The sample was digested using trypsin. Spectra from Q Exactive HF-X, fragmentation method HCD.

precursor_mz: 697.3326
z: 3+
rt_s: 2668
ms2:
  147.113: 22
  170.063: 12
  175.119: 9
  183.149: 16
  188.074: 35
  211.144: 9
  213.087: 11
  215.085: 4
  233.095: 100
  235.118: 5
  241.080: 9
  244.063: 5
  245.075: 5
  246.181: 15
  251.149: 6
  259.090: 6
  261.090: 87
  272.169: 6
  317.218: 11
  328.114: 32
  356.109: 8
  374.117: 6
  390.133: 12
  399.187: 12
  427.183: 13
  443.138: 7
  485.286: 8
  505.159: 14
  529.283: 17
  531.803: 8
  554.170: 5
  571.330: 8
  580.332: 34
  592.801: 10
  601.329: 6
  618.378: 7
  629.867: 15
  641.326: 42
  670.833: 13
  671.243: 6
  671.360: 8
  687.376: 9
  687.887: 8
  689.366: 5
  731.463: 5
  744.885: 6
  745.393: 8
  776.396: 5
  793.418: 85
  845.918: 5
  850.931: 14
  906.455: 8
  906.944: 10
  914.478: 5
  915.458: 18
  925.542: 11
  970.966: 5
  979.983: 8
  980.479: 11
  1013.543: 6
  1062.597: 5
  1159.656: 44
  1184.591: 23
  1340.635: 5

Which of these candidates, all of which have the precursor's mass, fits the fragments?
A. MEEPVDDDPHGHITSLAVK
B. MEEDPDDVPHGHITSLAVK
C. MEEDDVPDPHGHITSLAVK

It's B: MEEDPDDVPHGHITSLAVK. A count of matched b and y ions gives 15 for A, 20 for B and 17 for C.

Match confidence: 0.99
Identified fragments: [(233.095, "a2"), (261.090, "b2"), (793.418, "y15++"), (1159.656, "y11"), (580.332, "y11++"), (328.114, "int. DPD"), (147.113, "y1"), (915.458, "y17++"), (629.867, "y12++"), (246.181, "y2"), (850.931, "y16++"), (505.159, "b4"), (427.183, "int. PDDV"), (390.133, "b3"), (925.542, "y9"), (317.218, "y3"), (980.479, "y18++ isotope"), (213.087, "int. DP"), (906.944, "y17-NH3++"), (687.376, "y13++"), (241.080, "int. EE-H2O"), (979.983, "y18++"), (906.455, "y17-H2O++"), (571.330, "y11-H2O++"), (356.109, "int. EED-H2O"), (531.803, "y10++"), (745.393, "y14++ isotope"), (443.138, "int. DPDD"), (618.378, "y6"), (374.117, "int. EED"), (744.885, "y14++"), (251.149, "int. HI"), (259.090, "int. EE"), (1062.597, "y10"), (245.075, "int. ED"), (970.966, "y18-H2O++"), (731.463, "y7"), (235.118, "int. PH")]